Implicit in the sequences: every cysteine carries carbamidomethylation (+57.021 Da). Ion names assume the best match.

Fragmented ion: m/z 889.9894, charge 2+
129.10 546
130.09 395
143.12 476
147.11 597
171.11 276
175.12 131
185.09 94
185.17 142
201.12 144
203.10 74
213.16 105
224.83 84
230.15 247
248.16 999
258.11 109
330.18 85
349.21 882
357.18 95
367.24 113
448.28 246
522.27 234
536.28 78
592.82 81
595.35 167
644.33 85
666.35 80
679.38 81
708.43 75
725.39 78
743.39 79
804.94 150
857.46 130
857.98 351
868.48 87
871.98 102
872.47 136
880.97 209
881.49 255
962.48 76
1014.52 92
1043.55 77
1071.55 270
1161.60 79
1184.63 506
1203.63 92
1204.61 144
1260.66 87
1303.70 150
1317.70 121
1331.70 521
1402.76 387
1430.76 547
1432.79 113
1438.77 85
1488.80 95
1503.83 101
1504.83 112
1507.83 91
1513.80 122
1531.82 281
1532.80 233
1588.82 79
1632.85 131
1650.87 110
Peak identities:
129.10	y1-H2O
130.09	y1-NH3
143.12	a2
147.11	y1
171.11	b2
185.09	internal TT-H2O
201.12	internal VT
203.10	internal TT
230.15	y2-H2O
248.16	y2
349.21	y3
448.28	y4
536.28	b11 2+
592.82	b12 2+
595.35	y5
666.35	b13 2+
708.43	y6
804.94	y15 2+
1043.55	a11
1071.55	b11
1184.63	b12
1303.70	a13
1331.70	b13
1402.76	a14
1430.76	b14
1432.79	y13-H2O
1503.83	a15
1504.83	a15 13C
1507.83	y14
1513.80	b15-H2O
1531.82	b15
First choice: AVTGSGIAREELFVTTK
ID confidence: 99%
Other contenders: nothing close
Formula: C78H131N21O26 | Monoisotopic mass: 1777.9574 Da | Precursor mass error: +3.8 ppm | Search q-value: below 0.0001 | Precursor neutral mass: 1777.964 Da

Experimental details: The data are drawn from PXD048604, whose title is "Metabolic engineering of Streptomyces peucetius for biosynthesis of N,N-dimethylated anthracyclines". The sample originates from Streptomyces peucetius subsp. caesius. Digestion: trypsin. Acquired on Q Exactive HF with HCD.